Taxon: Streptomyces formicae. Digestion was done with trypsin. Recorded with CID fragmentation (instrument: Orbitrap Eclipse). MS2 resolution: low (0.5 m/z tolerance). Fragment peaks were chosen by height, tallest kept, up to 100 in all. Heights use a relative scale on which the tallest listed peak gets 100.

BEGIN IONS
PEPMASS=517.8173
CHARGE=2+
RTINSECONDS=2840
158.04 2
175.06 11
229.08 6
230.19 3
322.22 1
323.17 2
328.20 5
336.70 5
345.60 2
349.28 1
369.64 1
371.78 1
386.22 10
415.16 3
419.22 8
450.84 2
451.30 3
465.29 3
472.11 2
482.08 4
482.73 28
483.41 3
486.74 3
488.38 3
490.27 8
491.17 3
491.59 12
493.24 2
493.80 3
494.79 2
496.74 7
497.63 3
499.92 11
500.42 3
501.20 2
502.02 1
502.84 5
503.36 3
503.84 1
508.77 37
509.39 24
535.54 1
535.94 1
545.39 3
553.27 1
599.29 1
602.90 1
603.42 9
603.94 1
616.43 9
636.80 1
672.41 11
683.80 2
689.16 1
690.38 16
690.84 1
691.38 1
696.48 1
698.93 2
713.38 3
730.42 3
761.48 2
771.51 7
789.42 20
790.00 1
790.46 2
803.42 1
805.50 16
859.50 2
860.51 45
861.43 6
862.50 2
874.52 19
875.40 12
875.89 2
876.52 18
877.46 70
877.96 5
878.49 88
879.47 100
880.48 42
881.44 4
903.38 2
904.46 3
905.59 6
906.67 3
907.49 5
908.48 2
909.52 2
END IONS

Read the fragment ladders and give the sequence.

The precursor, m/z 517.8173 with charge state 2+, has neutral mass 1033.620 Da.

Take water plus a proton (19.018) as the start and read the y series from the C-terminus:
y1 175.06: +156.04 = R
y? 545.39: +370.33 = a gap of unknown composition
y? 616.43: +71.04 = A
Gap between the last y ion and the whole peptide (MH+): 418.20 = N with the terminal +304.21

The b ions, taken from the N-terminus, build up from a proton (1.007):
b1 419.22: +418.21 = N with the terminal +304.21
b2 490.27: +71.05 = A
b3 603.42: +113.15 = L/I
b4 690.38: +86.96 = S
b5 789.42: +99.04 = V
b6 860.51: +71.09 = A
From the last b ion to the whole peptide (MH+, less water): 156.11 = R

The matching peptide is (tmtpro)-NALSVAR; 1033.620 Da is its calculated mass. The ladders do not distinguish L from I.

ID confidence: 0.99
Peak assignments: 175.06 -> y(1), 229.08 -> y(2)-NH3, 328.20 -> y(3)-NH3, 415.16 -> y(4)-NH3, 419.22 -> b(1), 490.27 -> b(2), 491.17 -> b(2) isotope, 508.77 -> p-H2O++, 545.39 -> y(5), 603.42 -> b(3), 616.43 -> y(6), 672.41 -> b(4)-H2O, 690.38 -> b(4), 771.51 -> b(5)-H2O, 789.42 -> b(5), 860.51 -> b(6), 861.43 -> b(6) isotope